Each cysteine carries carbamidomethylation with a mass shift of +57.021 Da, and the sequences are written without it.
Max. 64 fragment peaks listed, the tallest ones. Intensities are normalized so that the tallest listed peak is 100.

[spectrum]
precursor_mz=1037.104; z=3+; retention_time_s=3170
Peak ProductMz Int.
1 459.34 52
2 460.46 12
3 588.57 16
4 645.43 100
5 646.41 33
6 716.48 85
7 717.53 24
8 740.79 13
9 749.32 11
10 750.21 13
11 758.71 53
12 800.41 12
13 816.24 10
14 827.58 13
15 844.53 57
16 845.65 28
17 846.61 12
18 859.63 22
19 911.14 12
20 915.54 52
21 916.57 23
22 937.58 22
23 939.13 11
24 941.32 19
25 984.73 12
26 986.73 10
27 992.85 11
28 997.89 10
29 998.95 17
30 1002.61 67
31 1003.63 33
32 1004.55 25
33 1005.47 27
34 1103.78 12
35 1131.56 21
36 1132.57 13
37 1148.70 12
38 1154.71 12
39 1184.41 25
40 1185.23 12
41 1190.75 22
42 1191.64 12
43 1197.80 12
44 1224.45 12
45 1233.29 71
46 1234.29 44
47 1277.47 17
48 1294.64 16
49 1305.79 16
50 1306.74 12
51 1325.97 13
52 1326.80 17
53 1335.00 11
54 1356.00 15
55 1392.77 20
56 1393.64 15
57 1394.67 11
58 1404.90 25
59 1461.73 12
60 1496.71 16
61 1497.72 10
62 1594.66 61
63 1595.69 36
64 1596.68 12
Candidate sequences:
1. IAPCPS(ph)QDS(ph)LYSDPLDSTSAQAGEGVQR	moderate
2. IAPCPS(ph)QDSLY(ph)SDPLDSTSAQAGEGVQR	very low
3. IAPCPSQDS(ph)LY(ph)SDPLDSTSAQAGEGVQR	very low
Positional isomers that this scan does not fully resolve.
Taxon: Homo sapiens
Peak assignments, assuming the first:
ion	m/z
y4	459.34
y4 isotope	460.46
y6	645.43
y6 isotope	646.41
y7	716.48
y7 isotope	717.53
y15²⁺	758.71
y16²⁺	816.24
y8	844.53
y8 isotope	845.65
y17²⁺	859.63
y9	915.54
y9 isotope	916.57
y18²⁺	941.32
y19²⁺	997.89
y10	1002.61
y10 isotope	1003.63
b18-H3PO4²⁺	1005.47
y11	1103.78
b10-H3PO4	1131.56
b10-H3PO4 isotope	1132.57
b21-H3PO4²⁺	1148.70
y12	1190.75
y12 isotope	1191.64
b21²⁺	1197.80
b22²⁺	1233.29
b11-H3PO4	1294.64
y13 or b25-H3PO4²⁺	1305.79
b13-H3PO4	1496.71
b13-H3PO4 isotope	1497.72
b13	1594.66
b13 isotope	1595.69

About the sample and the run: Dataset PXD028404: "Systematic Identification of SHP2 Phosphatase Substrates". Source species: Homo sapiens. The peptides come from proteins digested with trypsin. Fragmentation: CID; instrument: LTQ Orbitrap Velos. Fragments were measured at unit resolution, so match them within 0.5 m/z.